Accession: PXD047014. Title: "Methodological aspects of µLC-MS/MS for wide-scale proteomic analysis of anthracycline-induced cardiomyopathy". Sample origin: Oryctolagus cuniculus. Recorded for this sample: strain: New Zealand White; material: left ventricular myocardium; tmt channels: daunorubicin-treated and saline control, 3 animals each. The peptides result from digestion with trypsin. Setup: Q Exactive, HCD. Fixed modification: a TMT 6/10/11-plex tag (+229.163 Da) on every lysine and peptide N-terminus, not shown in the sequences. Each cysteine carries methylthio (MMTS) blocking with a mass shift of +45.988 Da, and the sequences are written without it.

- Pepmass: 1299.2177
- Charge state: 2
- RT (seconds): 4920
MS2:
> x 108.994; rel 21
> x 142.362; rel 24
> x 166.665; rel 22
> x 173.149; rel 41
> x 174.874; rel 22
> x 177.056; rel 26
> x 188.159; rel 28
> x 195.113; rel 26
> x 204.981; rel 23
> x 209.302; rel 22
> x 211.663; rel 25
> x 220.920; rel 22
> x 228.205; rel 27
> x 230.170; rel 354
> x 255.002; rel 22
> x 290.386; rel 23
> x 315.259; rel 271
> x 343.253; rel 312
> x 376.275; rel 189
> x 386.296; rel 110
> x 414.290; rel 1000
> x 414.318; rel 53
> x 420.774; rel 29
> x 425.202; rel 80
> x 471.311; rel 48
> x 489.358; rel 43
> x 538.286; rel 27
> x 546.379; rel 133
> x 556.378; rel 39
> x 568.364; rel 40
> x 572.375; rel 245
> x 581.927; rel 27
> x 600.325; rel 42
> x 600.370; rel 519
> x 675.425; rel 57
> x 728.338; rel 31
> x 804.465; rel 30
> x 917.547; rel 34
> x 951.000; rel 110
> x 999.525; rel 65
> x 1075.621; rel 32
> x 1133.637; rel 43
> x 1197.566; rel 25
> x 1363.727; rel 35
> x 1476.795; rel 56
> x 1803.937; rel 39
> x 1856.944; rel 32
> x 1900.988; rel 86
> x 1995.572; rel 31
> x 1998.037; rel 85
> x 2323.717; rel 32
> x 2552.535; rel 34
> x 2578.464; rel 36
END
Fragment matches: 195.113 [int. PP]; 230.170 [whole tag]; 315.259 [a1]; 343.253 [b1]; 376.275 [y1]; 386.296 [a2]; 414.290 [b2]; 425.202 [int. PPTE]; 489.358 [y2]; 538.286 [int. PPTEL]; 546.379 [y3]; 572.375 [a3]; 600.370 [b3]; 675.425 [y4]; 804.465 [y5]; 917.547 [y6]; 951.000 [y17^2]; 999.525 [y18^2]; 1075.621 [y8]; 1363.727 [y12]; 1476.795 [y13]; 1803.937 [y16]; 1900.988 [y17]; 1998.037 [y18]
Candidates:
1) IAWPPPTELGSSGSALEEGIK (high)
Molecular formula: C112[13C]8H191N25[15N]2O36
Calculated mass: 2596.4154 Da
Error: +2.1 ppm
Explained intensity: 82%
From protein: LIM domain and actin binding 1 (LIMA1, G1T473)
Protein positions: 525-545
Residues whose order the peaks leave open: P6-E8, G10-G13, S14-A15